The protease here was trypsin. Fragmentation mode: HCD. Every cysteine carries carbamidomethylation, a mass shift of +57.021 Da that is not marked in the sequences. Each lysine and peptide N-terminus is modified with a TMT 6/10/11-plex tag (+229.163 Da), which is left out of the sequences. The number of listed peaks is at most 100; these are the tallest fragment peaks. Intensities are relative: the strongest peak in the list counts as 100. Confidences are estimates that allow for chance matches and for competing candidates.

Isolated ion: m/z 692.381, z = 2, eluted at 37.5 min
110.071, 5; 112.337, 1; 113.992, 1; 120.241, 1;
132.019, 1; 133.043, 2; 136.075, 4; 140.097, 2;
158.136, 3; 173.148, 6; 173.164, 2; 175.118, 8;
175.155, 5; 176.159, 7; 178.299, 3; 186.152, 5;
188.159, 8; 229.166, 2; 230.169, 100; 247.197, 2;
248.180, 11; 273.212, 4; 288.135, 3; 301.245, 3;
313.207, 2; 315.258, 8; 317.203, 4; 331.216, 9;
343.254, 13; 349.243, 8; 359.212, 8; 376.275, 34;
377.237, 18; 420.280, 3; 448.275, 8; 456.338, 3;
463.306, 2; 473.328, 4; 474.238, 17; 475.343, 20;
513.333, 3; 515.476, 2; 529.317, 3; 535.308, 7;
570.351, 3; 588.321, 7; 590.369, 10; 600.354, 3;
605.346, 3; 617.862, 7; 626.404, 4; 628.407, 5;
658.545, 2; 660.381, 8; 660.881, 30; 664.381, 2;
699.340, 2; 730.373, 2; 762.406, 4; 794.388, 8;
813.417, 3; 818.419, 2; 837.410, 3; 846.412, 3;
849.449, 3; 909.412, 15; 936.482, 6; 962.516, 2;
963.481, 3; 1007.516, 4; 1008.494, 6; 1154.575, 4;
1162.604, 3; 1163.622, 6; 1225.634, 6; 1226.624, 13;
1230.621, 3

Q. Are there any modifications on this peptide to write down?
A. Negative.

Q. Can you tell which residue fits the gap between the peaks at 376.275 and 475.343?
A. Peak-to-peak difference 99.068; matches valine (V), residue mass 99.068.

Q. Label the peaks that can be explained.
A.
| m/z | ion |
|---|---|
| 376.275 | y1 +K |
| 475.343 | y2 +V |
| 590.369 | y3 +D |
| 849.449 | y6 +SGD |
| 936.482 | y7 +S |
| 1007.516 | y8 +A |
| 377.237 | b1 +F |
| 448.275 | b2 +A |
| 535.308 | b3 +S |
| 794.388 | b6 +SGD |
| 909.412 | b7 +D |
| 349.243 | a1 |
| 420.280 | a2 |
| 230.169 | whole tag |

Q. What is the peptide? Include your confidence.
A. FASSGDDVK
Chance of being right: 0.99